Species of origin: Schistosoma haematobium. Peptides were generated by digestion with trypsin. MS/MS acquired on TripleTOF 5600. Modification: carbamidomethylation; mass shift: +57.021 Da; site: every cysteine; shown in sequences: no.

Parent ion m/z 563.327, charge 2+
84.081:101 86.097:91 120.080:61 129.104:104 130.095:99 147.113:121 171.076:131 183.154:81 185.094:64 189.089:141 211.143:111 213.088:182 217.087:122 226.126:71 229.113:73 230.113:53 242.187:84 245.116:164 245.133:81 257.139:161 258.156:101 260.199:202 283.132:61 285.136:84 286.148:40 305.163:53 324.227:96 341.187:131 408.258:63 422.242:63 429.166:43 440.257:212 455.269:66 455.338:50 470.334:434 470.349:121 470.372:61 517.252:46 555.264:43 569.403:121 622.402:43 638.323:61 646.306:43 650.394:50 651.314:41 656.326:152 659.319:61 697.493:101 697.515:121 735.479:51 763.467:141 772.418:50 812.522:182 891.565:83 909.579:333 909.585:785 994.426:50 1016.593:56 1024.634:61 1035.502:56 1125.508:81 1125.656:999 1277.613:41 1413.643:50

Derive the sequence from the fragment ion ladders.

The precursor ion at m/z 563.327 carries charge 2+, so its neutral mass is 1124.639 Da.

With water plus a proton (19.018) as the starting point, the y ladder from the C-terminus reads:
y1 147.113: +128.095 = K
y2 260.199: +113.086 = L/I
y4 470.334: +210.135 = a gap that may be L/I + P (this step gives no order)
y5 569.403: +99.069 = V
y6 697.493: +128.090 = K
y7 812.522: +115.029 = D
y8 909.579: +97.057 = P
MH+ - last y ion: 216.07 = a gap that may be D + T, or E + S (this step gives no order)

For the b series, read from the N-terminus and start from a proton (1.007):
b 429.166: +428.159 = a gap of unknown composition
b 656.326: +227.160 = a gap that may be K + V (this step gives no order)

Combined: [216.07 Da]PDKV[210.135 Da]LK. These steps give only the mass of each gap. L stands for leucine or isoleucine, which have the same mass.

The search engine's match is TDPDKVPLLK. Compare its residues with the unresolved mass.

TD weighs 216.075, for the gap of 216.07.
PL weighs 210.137, for the gap of 210.135.
The whole peptide comes to 1124.644 Da, against 1124.639 measured.

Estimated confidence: confident
Explained peaks: imm(K-NH3) 84.081, imm(L/I) 86.097, y(1) 147.113, a(2) 189.089, y(2)-H2O 242.187, y(2) 260.199, internal PLL 324.227, b(4) 429.166, y(4) 470.334, y(5) 569.403, b(6) 656.326, y(6) 697.493, y(7) 812.522, y(8)-H2O 891.565, y(8) 909.579, prec 1125.656